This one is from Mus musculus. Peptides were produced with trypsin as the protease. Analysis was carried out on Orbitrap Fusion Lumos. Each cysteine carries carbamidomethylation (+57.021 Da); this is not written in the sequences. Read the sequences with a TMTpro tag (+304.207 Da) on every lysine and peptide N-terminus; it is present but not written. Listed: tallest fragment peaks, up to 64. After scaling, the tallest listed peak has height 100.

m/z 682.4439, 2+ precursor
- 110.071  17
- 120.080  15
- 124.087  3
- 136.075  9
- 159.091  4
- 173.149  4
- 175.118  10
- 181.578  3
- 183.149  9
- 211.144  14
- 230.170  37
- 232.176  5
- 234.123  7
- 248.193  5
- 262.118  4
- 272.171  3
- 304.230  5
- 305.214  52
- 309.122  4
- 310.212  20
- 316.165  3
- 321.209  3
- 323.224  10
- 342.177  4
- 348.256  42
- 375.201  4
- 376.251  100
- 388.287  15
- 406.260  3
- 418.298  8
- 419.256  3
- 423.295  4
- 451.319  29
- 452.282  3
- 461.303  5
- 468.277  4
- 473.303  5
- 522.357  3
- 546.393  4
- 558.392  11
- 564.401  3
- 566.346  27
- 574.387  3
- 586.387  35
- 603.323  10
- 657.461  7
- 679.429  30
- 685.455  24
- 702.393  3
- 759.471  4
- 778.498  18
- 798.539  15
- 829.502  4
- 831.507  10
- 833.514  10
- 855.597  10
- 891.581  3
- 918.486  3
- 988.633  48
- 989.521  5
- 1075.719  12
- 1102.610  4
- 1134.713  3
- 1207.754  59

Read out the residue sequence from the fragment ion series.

Precursor at m/z 682.4439 and 2+, hence neutral mass 1362.873 Da.

Reading from the C-terminal end, the y series starts at water plus a proton (19.018):
y2 566.346: +547.328 = a mass that would fit D + K(+304.21)
y3 679.429: +113.083 = L/I
y4 778.498: +99.069 = V
y5 891.581: +113.083 = L/I
y6 988.633: +97.052 = P
Remaining mass between the last y ion and MH+: 375.25 = A with the terminal +304.21

Reading from the N-terminal end, the b series starts at a proton (1.007):
b1 376.251: +375.244 = A with the terminal +304.21
b2 473.303: +97.052 = P
b3 586.387: +113.084 = L/I
b4 685.455: +99.068 = V
b5 798.539: +113.084 = L/I
End of the b ladder to MH+ - H2O: 547.33 = a mass that would fit D + K(+304.21)

Partial sequence: APLVL(547.328 Da). Any L could be I.

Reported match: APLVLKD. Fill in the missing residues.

Gap 547.328 -> K(tmtpro)D (547.329)
Calculated mass 1362.873 Da; observed 1362.873 Da.

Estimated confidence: 0.98
What each peak is:
- 566.346: y2
- 679.429: y3
- 778.498: y4
- 891.581: y5
- 988.633: y6
- 376.251: b1
- 473.303: b2
- 586.387: b3
- 685.455: b4
- 798.539: b5
- 348.256: a1
- 558.392: a3
- 657.461: a4
- 183.149: internal PL-CO
- 211.144: internal PL
- 310.212: internal PLV
- 423.295: internal PLVL
- 546.393: internal LK
- 855.597: internal PLVLK
- 305.214: intact tag